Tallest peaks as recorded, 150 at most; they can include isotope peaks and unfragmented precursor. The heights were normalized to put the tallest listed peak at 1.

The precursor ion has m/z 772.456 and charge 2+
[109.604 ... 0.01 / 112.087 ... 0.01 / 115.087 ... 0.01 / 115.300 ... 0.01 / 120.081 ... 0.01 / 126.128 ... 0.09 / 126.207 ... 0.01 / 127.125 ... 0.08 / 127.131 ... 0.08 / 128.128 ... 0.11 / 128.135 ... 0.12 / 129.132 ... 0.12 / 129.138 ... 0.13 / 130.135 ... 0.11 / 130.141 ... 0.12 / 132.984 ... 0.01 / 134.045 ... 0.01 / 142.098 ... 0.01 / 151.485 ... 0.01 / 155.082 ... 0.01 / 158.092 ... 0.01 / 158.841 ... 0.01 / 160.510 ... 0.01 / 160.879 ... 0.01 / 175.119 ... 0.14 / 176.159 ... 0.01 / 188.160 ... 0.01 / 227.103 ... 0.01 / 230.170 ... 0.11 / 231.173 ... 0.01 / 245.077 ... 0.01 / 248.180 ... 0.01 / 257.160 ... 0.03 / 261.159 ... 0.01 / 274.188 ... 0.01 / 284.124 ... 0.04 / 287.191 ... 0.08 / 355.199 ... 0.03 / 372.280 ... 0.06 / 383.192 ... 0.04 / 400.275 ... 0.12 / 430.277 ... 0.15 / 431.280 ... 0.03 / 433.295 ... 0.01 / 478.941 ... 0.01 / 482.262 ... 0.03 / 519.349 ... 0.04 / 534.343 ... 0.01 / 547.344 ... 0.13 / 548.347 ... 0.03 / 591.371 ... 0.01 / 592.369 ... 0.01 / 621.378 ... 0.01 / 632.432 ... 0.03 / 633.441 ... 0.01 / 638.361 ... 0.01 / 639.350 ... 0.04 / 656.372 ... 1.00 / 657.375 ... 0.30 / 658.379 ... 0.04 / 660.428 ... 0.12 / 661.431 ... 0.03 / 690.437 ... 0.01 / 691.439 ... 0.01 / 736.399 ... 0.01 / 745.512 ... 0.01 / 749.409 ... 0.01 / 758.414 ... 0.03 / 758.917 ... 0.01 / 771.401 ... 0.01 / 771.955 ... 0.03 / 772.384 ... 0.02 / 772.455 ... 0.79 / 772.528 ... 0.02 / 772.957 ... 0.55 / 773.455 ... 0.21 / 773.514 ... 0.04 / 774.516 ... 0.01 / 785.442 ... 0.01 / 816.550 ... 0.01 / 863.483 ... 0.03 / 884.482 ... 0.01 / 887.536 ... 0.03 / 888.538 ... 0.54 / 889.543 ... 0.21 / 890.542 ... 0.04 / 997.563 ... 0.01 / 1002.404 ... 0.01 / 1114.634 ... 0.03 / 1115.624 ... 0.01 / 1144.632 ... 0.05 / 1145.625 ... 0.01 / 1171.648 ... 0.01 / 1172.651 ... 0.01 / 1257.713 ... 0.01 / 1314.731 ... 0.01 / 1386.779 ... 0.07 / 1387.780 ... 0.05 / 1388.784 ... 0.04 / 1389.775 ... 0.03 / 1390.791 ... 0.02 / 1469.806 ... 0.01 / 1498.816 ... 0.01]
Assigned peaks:
  175.119 y1 +R
  274.188 y2 +V
  430.277 y4 +GV
  656.372 y6 +PE
  884.482 y8 +ID
  997.563 y9 +L
  1144.632 y10 +F
  1257.713 y11 +L
  287.191 b1 +[TMT6plex]-G
  400.275 b2 +L
  547.344 b3 +F
  660.428 b4 +L
  888.538 b6 +ID
  1114.634 b8 +PE
  1171.648 b9 +G
  158.092 y1-NH3
  257.160 y2-NH3
  638.361 y6-H2O
  639.350 y6-NH3
  372.280 a2
  519.349 a3
  632.432 a4
  772.455 precursor^2+
  227.103 int(PE)
  261.159 int(LF)
  284.124 int(PEG)
  383.192 int(PEGV)
  482.262 int(PEGVV)
  112.087 immonium R-NH3
  120.081 immonium F
  230.170 whole tag
  126.128 reporter ion
  127.125 reporter ion
  127.131 reporter ion
  128.128 reporter ion
  128.135 reporter ion
  129.132 reporter ion
  129.138 reporter ion
  130.135 reporter ion
  130.141 reporter ion
  231.173 whole tag M+1
  431.280 y4 M+1
  548.347 b3 M+1
  633.441 a4 M+1
  657.375 y6 M+1
  658.379 y6 M+2
  661.431 b4 M+1
  772.957 precursor^2+ M+1
  773.455 precursor^2+ M+2
  889.543 b6 M+1
  890.542 b6 M+2
  1172.651 b9 M+1
Sequences that fit:
1) [TMT6plex]-GLFLIDPEGVVR [high]
Mods: a TMT 6/10/11-plex tag on the N-terminus
Elemental formula: C69[13C]4H119N16[15N]O19
Backbone bonds with an ion: 9 of 11
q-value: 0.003
Precursor neutral mass: 1542.897 Da
Order not fixed by the main ion series: I5-D6, P7-E8

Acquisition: Species of origin: Eriocheir sinensis. Sample conditions: material: androgenic gland. The proteins were cleaved with trypsin. The fragmentation method was HCD, and the measurements were made on Q Exactive HF.